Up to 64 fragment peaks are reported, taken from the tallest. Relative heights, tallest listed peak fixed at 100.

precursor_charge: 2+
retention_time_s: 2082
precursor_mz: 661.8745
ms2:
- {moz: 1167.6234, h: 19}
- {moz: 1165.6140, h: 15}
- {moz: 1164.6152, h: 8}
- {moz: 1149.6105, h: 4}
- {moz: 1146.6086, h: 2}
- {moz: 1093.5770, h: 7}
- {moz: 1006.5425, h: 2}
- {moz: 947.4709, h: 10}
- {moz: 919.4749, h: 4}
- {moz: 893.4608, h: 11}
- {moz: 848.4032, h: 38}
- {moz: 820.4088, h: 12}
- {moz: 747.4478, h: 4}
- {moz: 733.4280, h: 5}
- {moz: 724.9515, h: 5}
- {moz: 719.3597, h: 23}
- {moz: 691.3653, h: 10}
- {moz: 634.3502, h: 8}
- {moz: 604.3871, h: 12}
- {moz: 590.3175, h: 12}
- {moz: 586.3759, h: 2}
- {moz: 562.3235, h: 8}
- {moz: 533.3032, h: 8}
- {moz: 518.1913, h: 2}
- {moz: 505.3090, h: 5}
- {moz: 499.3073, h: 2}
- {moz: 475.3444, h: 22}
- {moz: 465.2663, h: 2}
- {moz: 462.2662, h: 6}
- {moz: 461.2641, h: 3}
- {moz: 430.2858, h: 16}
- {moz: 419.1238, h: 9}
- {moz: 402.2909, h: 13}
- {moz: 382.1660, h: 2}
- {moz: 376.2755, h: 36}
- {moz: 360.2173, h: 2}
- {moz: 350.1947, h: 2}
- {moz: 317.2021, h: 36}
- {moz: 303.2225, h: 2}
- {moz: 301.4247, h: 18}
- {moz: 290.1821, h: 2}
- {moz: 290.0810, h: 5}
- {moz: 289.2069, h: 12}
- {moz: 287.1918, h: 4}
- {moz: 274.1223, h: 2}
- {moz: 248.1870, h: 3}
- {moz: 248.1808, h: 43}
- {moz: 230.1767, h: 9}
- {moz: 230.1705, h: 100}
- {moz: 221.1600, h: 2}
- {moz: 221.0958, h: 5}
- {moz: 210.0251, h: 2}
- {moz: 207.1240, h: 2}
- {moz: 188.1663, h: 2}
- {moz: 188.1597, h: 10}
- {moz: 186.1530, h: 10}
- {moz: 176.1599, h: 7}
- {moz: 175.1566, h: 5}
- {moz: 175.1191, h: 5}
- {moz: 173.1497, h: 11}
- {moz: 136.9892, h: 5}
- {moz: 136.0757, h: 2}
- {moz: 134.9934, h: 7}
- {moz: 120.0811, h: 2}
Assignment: [TMT6plex]-SLC[Carbamidomethyl]EEVK[TMT6plex] - firm, 99%
PTMs: a TMT 6/10/11-plex tag on the N-terminus, carbamidomethylation on C3 and a TMT 6/10/11-plex tag on K7 | Formula: C51[13C]8H101N11[15N]2O18S | Explained intensity: 59% | Bond coverage: 6 of 6 | Neutral mass: 1321.734 Da | Order taken from the database: none
Ions assigned: 230.1705 intact tag | 848.4032 b5 | 317.2021 b1 | 376.2755 y1 | 719.3597 b4 | 475.3444 y2 | 430.2858 b2 | 402.2909 a2 | 820.4088 a5 | 604.3871 y3 | 289.2069 a1 | 590.3175 b3 | 893.4608 y5 | 691.3653 a4 | 947.4709 b6 | 419.1238 int. C[Carbamidomethyl]EE | 562.3235 a3 | 733.4280 y4 | 919.4749 a6 | 1006.5425 y6 | 586.3759 y3-H2O | 518.1913 int. C[Carbamidomethyl]EEV

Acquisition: The sample was sourced from Mus musculus. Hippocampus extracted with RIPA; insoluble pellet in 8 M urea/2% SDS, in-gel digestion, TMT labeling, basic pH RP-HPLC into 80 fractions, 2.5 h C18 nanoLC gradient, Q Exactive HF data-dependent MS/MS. Sample conditions: run type: fraction series; material: hippocampus; time: 12 months of age; extract: RIPA-insoluble fraction (8 M urea, 2% SDS); tmt mix: wild type and N40K transgenic; fraction: 35. Enzyme: trypsin. The mass spectrometer used was Q Exactive HF, with HCD as the fragmentation method.